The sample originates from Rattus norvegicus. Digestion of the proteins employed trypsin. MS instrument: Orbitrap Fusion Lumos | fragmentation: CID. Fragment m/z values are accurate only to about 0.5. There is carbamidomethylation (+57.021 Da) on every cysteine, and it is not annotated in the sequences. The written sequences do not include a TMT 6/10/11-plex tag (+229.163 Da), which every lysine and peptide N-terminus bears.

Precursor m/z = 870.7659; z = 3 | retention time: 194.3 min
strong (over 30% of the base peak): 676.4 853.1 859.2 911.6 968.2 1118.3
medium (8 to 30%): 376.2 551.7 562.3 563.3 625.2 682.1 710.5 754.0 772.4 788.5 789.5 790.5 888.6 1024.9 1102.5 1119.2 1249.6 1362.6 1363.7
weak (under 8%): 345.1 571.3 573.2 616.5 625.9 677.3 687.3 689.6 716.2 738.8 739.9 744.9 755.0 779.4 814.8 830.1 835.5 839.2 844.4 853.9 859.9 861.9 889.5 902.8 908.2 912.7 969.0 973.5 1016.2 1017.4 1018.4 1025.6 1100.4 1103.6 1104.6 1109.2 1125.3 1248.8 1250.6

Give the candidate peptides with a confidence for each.
DPENCQEFLGSSEVINWK
Match probability: 99%

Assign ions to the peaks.
345.1: b_1; 376.2: y_1; 551.7: b_7^2+; 562.3: y_2; 563.3: y_2 13C; 571.3: b_3; 625.2: y_9^2+ or b_8^2+; 676.4: y_3; 677.3: y_3 13C; 710.5: b_10^2+; 744.9: b_11-H2O^2+; 754.0: b_11^2+; 772.4: y_4-NH3; 788.5: b_12-H2O^2+; 789.5: y_4; 790.5: y_4 13C; 853.1: b_13-H2O^2+; 861.9: b_13^2+; 888.6: y_5; 889.5: y_5 13C; 911.6: b_14^2+; 968.2: b_15^2+; 973.5: b_6; 1024.9: b_16^2+; 1102.5: b_7; 1103.6: b_7 13C; 1104.6: y_7; 1118.3: b_17^2+; 1248.8: y_9; 1249.6: b_8; 1250.6: b_8 13C; 1362.6: b_9; 1363.7: b_9 13C

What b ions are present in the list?
b1, b3, b6, b7, b8, b9, b10, b11, b13, b14, b15, b16 and b17.

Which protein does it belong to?
Glycine N-acyltransferase (Glyat, Q5PQT3), residues 82 to 99.